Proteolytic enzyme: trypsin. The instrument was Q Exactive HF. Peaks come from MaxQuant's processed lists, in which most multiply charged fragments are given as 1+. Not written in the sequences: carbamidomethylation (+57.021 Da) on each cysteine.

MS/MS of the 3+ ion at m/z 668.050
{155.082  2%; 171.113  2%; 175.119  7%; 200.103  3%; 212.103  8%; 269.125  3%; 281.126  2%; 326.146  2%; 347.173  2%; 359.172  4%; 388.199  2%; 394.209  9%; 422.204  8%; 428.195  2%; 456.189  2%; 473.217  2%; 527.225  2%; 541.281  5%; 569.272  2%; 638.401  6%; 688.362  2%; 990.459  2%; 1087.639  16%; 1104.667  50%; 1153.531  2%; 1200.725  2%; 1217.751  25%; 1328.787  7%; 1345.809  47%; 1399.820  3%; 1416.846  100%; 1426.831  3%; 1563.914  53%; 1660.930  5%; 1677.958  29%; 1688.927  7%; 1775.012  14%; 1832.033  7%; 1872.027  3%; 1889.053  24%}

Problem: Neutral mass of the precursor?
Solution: M = (m/z − 1.00728) × 3 = 2001.128 Da.

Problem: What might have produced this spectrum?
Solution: LGGPNFAQIPVNRPVAPVR
How sure: secure

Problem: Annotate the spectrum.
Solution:
1416.85 → y13
1563.91 → y14
1104.67 → y10
1345.81 → y12
1677.96 → y15
1217.75 → y11
1889.05 → y18
1087.64 → y10-NH3
1775.01 → y16
212.10 → internal PN
422.20 → b5-NH3
175.12 → y1
1832.03 → y17
1328.79 → y12-NH3
638.40 → y6
1660.93 → y15-NH3
359.17 → internal PNF
1872.03 → y18-NH3
269.13 → internal GPN
200.10 → internal AQ
1399.82 → y13-NH3
171.11 → b2
569.27 → b6-NH3
347.17 → internal FAQ
1200.73 → y11-NH3
326.15 → internal GGPN
155.08 → internal GP

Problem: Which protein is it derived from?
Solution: Catalase (katE, A0ABY3ZCM1), residues 365 to 383.